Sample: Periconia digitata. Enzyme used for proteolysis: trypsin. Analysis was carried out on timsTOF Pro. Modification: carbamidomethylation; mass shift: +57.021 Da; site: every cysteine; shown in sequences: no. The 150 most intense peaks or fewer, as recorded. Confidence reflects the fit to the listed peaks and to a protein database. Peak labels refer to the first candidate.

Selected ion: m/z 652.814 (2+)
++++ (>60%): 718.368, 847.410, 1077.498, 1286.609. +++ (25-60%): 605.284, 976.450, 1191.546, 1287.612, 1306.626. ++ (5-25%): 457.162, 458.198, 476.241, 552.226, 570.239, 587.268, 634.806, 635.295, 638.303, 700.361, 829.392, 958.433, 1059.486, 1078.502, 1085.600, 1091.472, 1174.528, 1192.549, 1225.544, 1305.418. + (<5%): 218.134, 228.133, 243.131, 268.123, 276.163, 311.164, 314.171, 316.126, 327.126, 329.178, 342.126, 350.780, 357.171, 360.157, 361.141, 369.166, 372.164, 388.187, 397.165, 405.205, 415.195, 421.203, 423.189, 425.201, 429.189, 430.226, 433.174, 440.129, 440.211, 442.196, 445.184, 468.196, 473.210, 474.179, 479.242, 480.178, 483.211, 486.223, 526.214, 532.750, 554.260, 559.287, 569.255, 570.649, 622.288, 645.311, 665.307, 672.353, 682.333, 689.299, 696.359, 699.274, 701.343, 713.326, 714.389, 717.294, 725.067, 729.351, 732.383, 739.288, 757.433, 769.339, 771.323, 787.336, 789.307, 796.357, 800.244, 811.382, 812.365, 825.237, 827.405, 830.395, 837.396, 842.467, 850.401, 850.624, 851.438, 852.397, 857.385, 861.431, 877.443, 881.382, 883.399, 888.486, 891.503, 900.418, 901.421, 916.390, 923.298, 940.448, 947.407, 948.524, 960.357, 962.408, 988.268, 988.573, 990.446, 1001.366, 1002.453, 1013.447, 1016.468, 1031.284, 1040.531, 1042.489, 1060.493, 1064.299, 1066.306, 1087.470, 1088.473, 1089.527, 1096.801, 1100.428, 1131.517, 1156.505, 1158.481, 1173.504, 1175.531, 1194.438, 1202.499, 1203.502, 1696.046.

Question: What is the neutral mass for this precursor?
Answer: Neutral mass: 1303.613 Da; formula: (m/z − 1.00728) × 2.

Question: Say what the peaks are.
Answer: y2 276.163, y3 405.205, y4 476.241, y5 605.284, y6 718.368, y7 847.410, y8 976.450, y9 1077.498, y10 1191.546, b2 228.133, b3 329.178, b5 587.268, b6 700.361, b7 829.392, b8 900.418, y3-NH3 388.187, y6-NH3 701.343, y7-H2O++ 415.195, y8-H2O 958.433, y9-H2O 1059.486, y10-NH3 1174.528, b3-H2O 311.164, b4-H2O 440.211, b5-H2O 569.255, b5-NH3 570.239, b6-H2O 682.333, b7-H2O 811.382, b7-NH3 812.365, b8-NH3 883.399, a6 672.353, internal EL 243.131, internal LEA 314.171, internal NTEE 474.179, b7 13C 830.395, b8 13C 901.421, y9-H2O 13C 1060.493, y9 13C 1078.502, y10-NH3 13C 1175.531, y10 13C 1192.549

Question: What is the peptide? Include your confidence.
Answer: LNTEELEAETR
Confidence in the match: 0.99